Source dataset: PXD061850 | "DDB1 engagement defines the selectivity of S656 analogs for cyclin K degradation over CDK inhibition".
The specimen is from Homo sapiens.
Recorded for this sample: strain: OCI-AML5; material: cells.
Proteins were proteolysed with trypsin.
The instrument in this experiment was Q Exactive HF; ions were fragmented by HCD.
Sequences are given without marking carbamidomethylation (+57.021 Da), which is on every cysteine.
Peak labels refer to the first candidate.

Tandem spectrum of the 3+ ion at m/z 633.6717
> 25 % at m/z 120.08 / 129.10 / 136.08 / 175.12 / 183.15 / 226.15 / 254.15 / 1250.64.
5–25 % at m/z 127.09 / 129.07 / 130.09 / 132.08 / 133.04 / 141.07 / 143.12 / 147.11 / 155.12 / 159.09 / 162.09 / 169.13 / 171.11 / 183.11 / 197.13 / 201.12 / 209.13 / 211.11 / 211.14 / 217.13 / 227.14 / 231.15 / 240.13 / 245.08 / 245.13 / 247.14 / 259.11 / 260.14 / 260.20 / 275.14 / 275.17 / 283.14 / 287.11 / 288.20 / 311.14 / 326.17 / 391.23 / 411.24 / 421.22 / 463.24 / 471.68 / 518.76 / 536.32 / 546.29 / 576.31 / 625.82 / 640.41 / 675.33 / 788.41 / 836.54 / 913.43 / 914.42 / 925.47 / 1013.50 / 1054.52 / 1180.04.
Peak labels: 120.08 [Imm-F] | 1250.64 [y10] | 175.12 [y1] | 136.08 [Imm-Y] | 788.41 [y6] | 625.82 [y10++] | 925.47 [y7] | 1054.52 [y8] | 288.20 [y2] | 675.33 [y5] | 326.17 [int. PVE] | 275.14 [b2-NH3] | 546.29 [y4] | 209.13 [y3++] | 421.22 [b3-H2O] | 463.24 [y7++] | 576.31 [int. PVEHL] | 411.24 [a3] | 518.76 [y8-H2O++]
Candidate sequences:
- KYFPIPVEHLEEEIR (0.99)
Intensity explained: 32%; Species: Homo sapiens; Neutral mass: 1897.993 Da; Residues whose order the peaks leave open: K1-I5, P6-V7